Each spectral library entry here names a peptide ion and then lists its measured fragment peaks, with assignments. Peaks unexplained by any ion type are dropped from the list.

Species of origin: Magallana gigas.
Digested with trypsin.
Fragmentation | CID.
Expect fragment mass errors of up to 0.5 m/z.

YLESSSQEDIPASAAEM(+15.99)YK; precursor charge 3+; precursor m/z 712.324
378.20 8 a3
483.34 19 y9-H2O++
492.32 100 y9++
576.84 14 b10++
580.30 6 b5
657.32 31 y5
660.75 14 b12++
667.21 11 b6
670.76 6 y12++
728.38 12 y6
730.75 16 b14-H2O++
775.47 7 b15++
815.48 13 y7
839.96 5 b16++
865.28 11 y16++
983.36 45 y9
1039.34 14 b9
1134.34 10 b10-H2O
1152.32 50 b10
Certainty: high, 99%

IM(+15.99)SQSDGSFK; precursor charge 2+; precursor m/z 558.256
261.22 15 b2
294.34 2 y2
348.20 4 b3
438.32 13 y4
476.23 4 b4
493.02 10 y9-H2O++
501.83 12 y9++
549.53 100 parent-H2O++
640.40 8 y6
641.37 2 y6 isotope
678.26 4 b6
768.42 7 y7
837.47 8 y8-H2O
855.43 98 y8
856.46 34 y8 isotope
Certainty: high, 99%

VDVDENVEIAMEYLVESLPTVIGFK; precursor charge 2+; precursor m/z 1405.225
464.35 11 y4
761.46 100 y7
762.59 8 y7 isotope
874.49 35 y8
875.64 5 y8 isotope
961.58 44 y9
962.61 8 y9 isotope
996.37 7 b9-NH3
1013.38 9 b9
1072.56 9 y10-H2O
1084.51 7 b10
1090.56 80 y10
1091.63 11 y10 isotope
1189.63 35 y11
1190.63 9 y11 isotope
1215.46 6 b11
1302.61 23 y12
1303.74 6 y12 isotope
1327.49 4 b12-NH3
1344.44 16 b12
1465.65 24 y13
1466.77 10 y13 isotope
1489.36 5 b13-H2O
1507.50 17 b13
1594.75 15 y14
1595.74 9 y14 isotope
1602.57 7 b14-H2O
1620.57 34 b14
1621.61 10 b14 isotope
1701.57 8 b15-H2O
1719.56 52 b15
1725.79 21 y15
1726.86 5 y15 isotope
1796.79 34 y16
1797.77 14 y16 isotope
1848.53 42 b16
1849.63 15 b16 isotope
1909.94 13 y17
1917.66 12 b17-H2O
1935.61 22 b17
1936.66 7 b17 isotope
Certainty: fairly high, 90%

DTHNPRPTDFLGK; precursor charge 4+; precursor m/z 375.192
120.04 10 imm. F
147.18 2 y1
204.13 30 y2
317.26 27 y3
345.65 10 b9+++
354.08 3 b3
464.37 4 y4
517.91 100 b9++
591.43 97 b10++
Certainty: high, 99%